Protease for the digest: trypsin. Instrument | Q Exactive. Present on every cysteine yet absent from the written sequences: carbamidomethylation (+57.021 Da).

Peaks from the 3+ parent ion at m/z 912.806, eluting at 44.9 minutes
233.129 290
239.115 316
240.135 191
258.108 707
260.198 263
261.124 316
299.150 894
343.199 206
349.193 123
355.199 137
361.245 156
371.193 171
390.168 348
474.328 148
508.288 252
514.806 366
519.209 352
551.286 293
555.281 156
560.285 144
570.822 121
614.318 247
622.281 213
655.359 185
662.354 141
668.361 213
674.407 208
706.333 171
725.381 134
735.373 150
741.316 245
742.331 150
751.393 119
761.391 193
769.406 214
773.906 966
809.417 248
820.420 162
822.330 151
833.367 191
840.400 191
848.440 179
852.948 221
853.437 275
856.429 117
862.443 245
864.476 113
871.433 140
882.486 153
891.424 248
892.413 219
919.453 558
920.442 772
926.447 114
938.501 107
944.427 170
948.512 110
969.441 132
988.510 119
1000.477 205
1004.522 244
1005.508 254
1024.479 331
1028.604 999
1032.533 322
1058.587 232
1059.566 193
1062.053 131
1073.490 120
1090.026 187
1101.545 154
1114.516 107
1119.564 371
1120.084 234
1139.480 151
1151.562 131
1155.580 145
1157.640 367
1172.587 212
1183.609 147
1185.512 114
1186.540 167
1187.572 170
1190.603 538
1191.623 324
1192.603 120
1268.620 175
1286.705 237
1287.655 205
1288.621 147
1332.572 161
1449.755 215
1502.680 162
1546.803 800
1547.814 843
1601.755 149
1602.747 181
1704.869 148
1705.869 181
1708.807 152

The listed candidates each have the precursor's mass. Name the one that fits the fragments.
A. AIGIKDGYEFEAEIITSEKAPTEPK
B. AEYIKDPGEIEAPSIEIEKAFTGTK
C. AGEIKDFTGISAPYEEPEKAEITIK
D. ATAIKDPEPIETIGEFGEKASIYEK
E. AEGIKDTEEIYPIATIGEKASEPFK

The answer is C. Matched fragment ions of the b and y series: 1 for A, 1 for B, 30 for C, 2 for D and 7 for E.

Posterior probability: 99%
Peak assignments: {"y2": 260.198, "y3": 361.245, "y4": 474.328, "y6": 674.407, "y9": 1028.604, "y9++": 514.806, "y10": 1157.640, "y11": 1286.705, "y12": 1449.755, "y12++": 725.381, "y13": 1546.803, "y13++": 773.906, "y14++": 809.417, "y15": 1704.869, "y15++": 852.948, "y18++": 988.510, "y19++": 1062.053, "y21++": 1183.609, "b3": 258.108, "b4": 371.193, "b6": 614.318, "b7": 761.391, "b8": 862.443, "b9": 919.453, "b10": 1032.533, "b11": 1119.564, "b11++": 560.285, "b12": 1190.603, "b13": 1287.655, "b16": 1708.807, "y10-NH3++": 570.822, "b6-NH3++": 299.150, "b11-H2O": 1101.545, "b11-H2O++": 551.286, "b12-H2O": 1172.587, "a4": 343.199, "internal PY-CO": 233.129, "internal PY": 261.124, "internal PEK": 355.199, "internal PYE": 390.168, "internal PYEE": 519.209, "internal PEKAE": 555.281, "internal PEKAEI": 668.361, "y13 isotope": 1547.814, "y15 isotope": 1705.869}